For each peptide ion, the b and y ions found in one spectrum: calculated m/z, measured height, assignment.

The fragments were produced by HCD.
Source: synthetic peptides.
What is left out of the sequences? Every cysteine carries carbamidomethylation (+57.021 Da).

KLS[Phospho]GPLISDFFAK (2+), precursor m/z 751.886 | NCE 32
147.113 82 = y1, 218.150 75 = y2, 242.186 63 = b2,
365.218 29 = y3, 512.287 79 = y4, 627.314 25 = y5,
714.346 70 = y6, 827.430 27 = y7, 876.459 95 = b8,
991.486 37 = b9, 1037.567 32 = y9, 1094.588 100 = y10

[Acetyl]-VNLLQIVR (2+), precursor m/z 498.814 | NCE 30
175.119 16 = y1, 256.129 52 = b2, 274.187 11 = y2,
369.213 45 = b3, 371.253 2 = y6^2+, 387.271 18 = y3,
428.274 11 = y7^2+, 482.297 13 = b4, 515.330 75 = y4,
610.356 2 = b5, 628.414 100 = y5, 723.440 3 = b6,
741.498 21 = y6, 855.541 24 = y7

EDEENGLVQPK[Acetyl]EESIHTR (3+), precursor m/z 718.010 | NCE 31
175.119 5 = y1, 245.077 11 = b2, 276.167 4 = y2,
374.119 4 = b3, 413.226 6 = y3, 569.796 100 = y9^2+,
613.342 12 = y5, 633.826 4 = y10^2+, 742.384 15 = y6,
825.434 5 = y14^2+, 871.427 23 = y7, 1041.532 5 = y8,
1138.585 92 = y9, 1266.644 13 = y10, 1365.712 4 = y11

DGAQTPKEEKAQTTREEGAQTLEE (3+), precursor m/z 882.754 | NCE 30
148.060 22 = y1, 173.056 12 = b2, 244.093 16 = b3,
277.103 26 = y2, 372.151 8 = b4, 390.187 8 = y3,
473.199 16 = b5, 491.235 6 = y4, 578.286 8 = b11^2+,
642.315 6 = b12^2+, 682.320 17 = y12^2+, 692.839 3 = b13^2+,
743.363 5 = b14^2+, 746.350 3 = y13^2+, 747.352 100 = y7,
821.413 6 = b15^2+, 827.389 9 = b8, 885.935 5 = b16^2+,
950.456 14 = b17^2+, 956.432 7 = b9, 978.966 10 = b18^2+,
1014.485 56 = b19^2+, 1078.514 81 = b20^2+, 1084.527 6 = b10,
1087.532 12 = y19^2+, 1129.038 60 = b21^2+, 1155.564 5 = b11,
1185.580 30 = b22^2+, 1250.102 9 = b23^2+

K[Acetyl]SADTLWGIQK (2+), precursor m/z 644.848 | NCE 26
147.113 14 = y1, 258.145 71 = b2, 275.171 27 = y2,
329.182 23 = b3, 388.255 7 = y3, 444.209 26 = b4,
445.277 59 = y4, 451.224 1 = b8^2+, 507.766 1 = b9^2+,
545.257 8 = b5, 631.356 56 = y5, 658.341 13 = b6,
744.440 21 = y6, 844.420 12 = b7, 845.488 33 = y7,
901.441 7 = b8, 960.515 44 = y8, 1014.525 10 = b9,
1031.552 100 = y9, 1118.584 59 = y10, 1142.584 6 = b10

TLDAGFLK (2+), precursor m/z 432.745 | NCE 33
147.113 18 = y1, 215.139 19 = b2, 260.197 38 = y2,
330.166 6 = b3, 407.265 9 = y3, 464.287 18 = y4,
535.324 33 = y5, 650.351 100 = y6, 763.435 11 = y7

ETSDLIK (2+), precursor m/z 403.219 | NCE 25
147.113 72 = y1, 231.098 3 = b2, 260.197 46 = y2,
288.174 11 = y5^2+, 338.697 12 = y6^2+, 373.281 29 = y3,
488.308 34 = y4, 575.340 100 = y5, 676.388 11 = y6

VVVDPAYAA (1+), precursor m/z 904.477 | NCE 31
199.144 62 = b2, 324.155 25 = y3, 413.239 32 = b4,
492.245 100 = y5, 510.292 11 = b5, 581.329 27 = b6,
607.272 13 = y6, 744.393 21 = b7, 815.430 10 = b8

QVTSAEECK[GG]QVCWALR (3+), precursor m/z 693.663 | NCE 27
175.119 28 = y1, 228.134 19 = b2, 288.203 12 = y2,
329.182 5 = b3, 353.179 7 = y5^2+, 359.240 22 = y3,
545.319 31 = y4, 587.811 11 = y8^2+, 667.826 19 = y9^2+,
705.350 100 = y5, 732.348 15 = y10^2+, 796.869 16 = y11^2+,
804.419 65 = y6, 832.388 24 = y12^2+, 875.904 27 = y13^2+,
926.427 68 = y14^2+, 932.477 50 = y7, 1147.505 7 = b9,
1174.615 8 = y8, 1334.646 8 = y9

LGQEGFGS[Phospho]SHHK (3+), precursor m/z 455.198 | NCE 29
147.113 100 = y1, 171.113 89 = b2, 284.172 90 = y2,
299.171 41 = b3, 468.690 19 = y8^2+, 485.235 20 = b5,
508.263 25 = y4, 533.211 12 = y9^2+, 625.751 31 = y11^2+,
732.282 19 = y6, 936.372 38 = y8, 1065.415 17 = y9

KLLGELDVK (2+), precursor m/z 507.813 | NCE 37
147.113 97 = y1, 242.186 20 = b2, 246.181 100 = y2,
355.270 20 = b3, 361.208 50 = y3, 474.292 33 = y4,
541.334 17 = b5, 603.335 7 = y5, 654.419 10 = b6,
660.356 60 = y6, 769.445 43 = b7, 773.440 90 = y7,
868.514 7 = b8, 886.524 37 = y8

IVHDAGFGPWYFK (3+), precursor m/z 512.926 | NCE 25
147.113 10 = y1, 294.181 12 = y2, 350.219 4 = b3,
370.692 100 = y5^2+, 399.201 54 = b8^2+, 447.727 3 = b9^2+,
457.245 18 = y3, 465.246 4 = b4, 472.737 4 = y7^2+,
536.283 5 = b5, 540.767 2 = b10^2+, 593.304 42 = b6,
622.298 2 = b11^2+, 643.324 34 = y4, 662.809 7 = y11^2+,
740.373 78 = b7, 797.394 82 = b8, 944.466 3 = y7,
1001.488 2 = y8, 1080.526 4 = b10

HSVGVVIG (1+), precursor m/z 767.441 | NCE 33
225.098 72 = b2, 324.167 28 = b3, 381.188 37 = b4,
480.257 100 = b5, 579.325 79 = b6, 692.409 33 = b7

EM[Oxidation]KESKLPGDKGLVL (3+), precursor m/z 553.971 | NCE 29
132.102 30 = y1, 231.170 15 = y2, 277.085 6 = b2,
375.179 2 = b6^2+, 399.740 100 = y8^2+, 405.180 2 = b3,
431.721 13 = b7^2+, 456.282 8 = y9^2+, 529.371 3 = y5,
534.223 4 = b4, 563.845 3 = y11^2+, 566.271 1 = b10^2+,
621.255 1 = b5, 628.366 3 = y12^2+, 630.319 1 = b11^2+,
644.398 2 = y6, 658.829 3 = b12^2+, 692.414 11 = y13^2+,
701.419 12 = y7, 715.371 9 = b13^2+, 749.350 7 = b6,
764.906 7 = b14^2+, 765.932 1 = y14^2+, 798.472 74 = y8,
862.434 10 = b7, 911.556 3 = y9